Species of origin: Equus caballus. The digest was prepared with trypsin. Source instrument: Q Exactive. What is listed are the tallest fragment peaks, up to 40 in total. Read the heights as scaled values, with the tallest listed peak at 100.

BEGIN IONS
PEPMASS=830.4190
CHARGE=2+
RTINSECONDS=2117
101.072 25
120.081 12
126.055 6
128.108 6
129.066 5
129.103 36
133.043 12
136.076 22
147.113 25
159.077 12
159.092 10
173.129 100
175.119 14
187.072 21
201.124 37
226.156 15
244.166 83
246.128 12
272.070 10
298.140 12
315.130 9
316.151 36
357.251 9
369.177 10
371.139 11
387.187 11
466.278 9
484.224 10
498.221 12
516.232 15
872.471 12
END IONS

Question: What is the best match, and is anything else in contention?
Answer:
1. TVDAQC(cam)IDGTIEIPK, 99%

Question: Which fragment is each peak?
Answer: Imm-Q at 101.07, y1-H2O+ at 129.10, Imm-C(cam) at 133.04, y1+ at 147.11, int. GT at 159.08, a2+ at 173.13, int. DA at 187.07, b2+ at 201.12, y2-H2O+ at 226.16, y2+ at 244.17, b3-H2O+ at 298.14, int. DAQ at 315.13, b3+ at 316.15, y3+ at 357.25, b4-H2O+ at 369.18, b4+ at 387.19, b5-NH3+ at 498.22, y8+ at 872.47

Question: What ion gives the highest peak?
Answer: m/z 173.129 is labelled a2+, which refers to the first 2 residues (TV), charge 1+, minus CO.

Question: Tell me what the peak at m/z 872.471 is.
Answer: m/z 872.471 represents y8+, namely the last 8 residues (DGTIEIPK), charge 1+.